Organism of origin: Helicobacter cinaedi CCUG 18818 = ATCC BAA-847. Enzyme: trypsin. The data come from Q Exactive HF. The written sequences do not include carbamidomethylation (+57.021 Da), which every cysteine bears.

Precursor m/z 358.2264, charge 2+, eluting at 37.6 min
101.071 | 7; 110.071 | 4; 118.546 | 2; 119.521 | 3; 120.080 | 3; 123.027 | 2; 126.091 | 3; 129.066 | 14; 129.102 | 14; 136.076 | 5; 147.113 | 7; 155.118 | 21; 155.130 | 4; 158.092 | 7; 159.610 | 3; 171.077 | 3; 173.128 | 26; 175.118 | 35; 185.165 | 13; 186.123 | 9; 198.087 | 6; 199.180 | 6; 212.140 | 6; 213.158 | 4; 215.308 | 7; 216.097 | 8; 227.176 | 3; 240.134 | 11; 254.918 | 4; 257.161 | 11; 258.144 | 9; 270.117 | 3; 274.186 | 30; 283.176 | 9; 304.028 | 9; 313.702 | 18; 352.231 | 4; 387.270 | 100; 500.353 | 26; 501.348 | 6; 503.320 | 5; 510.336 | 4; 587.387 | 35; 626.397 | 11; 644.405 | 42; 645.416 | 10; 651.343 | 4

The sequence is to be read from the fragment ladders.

A neutral mass of 714.438 Da follows from the precursor at m/z 358.2264 with charge 2+.

Reading the y ions from the C-terminus, with water plus a proton (19.018) as the start:
y1 175.118: +156.100 = R
y2 274.186: +99.068 = V
y3 387.270: +113.084 = L/I
y4 500.353: +113.083 = L/I
y5 587.387: +87.034 = S
y6 644.405: +57.018 = G
How far from the last y ion to MH+? 71.04 = A

b ladder from the N-terminus, baseline proton = 1.007:
b? 129.066: +128.059 = perhaps Q, or A + G (order unknown)
b? 216.097: +87.031 = S

Record: peptide AGSIIVR, matched; mass 714.439 Da, calculated. The masses do not tell L from I, so that choice is not read from the ladders.

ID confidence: high, 99%
Explained peaks: y1 +R at 175.118; y2 +V at 274.186; y3 +I at 387.270; y4 +I at 500.353; y5 +S at 587.387; y6 +G at 644.405; b2 +AG at 129.066; b3 +S at 216.097; y1-17 at 158.092; y2-17 at 257.161; y6-18 at 626.397; y6-18(2+) at 313.702; b3-18 at 198.087; a2 at 101.071; internal IV-28 at 185.165; internal II-28 at 199.180; internal IV at 213.158; internal II at 227.176; internal GSI-18 at 240.134; internal GSI at 258.144